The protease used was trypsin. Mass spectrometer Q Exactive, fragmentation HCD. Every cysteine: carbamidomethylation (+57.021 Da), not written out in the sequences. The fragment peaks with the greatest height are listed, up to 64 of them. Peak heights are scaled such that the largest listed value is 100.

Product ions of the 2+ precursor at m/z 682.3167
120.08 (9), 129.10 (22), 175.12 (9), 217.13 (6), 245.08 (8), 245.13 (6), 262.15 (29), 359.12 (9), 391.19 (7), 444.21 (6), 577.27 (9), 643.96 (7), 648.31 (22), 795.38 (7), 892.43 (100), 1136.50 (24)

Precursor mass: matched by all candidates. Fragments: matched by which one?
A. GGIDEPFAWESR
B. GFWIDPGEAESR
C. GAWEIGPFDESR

A, which is GGIDEPFAWESR. In terms of matched b and y ions, the counts are 8 for A, 3 for B and 3 for C.

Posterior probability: 99%
Ions assigned: imm(F) 120.08; y1 175.12; DE internal 245.08; y2-NH3 245.13; y2 262.15; y3 391.19; y4 577.27; y5 648.31; y6 795.38; y7 892.43; y9 1136.50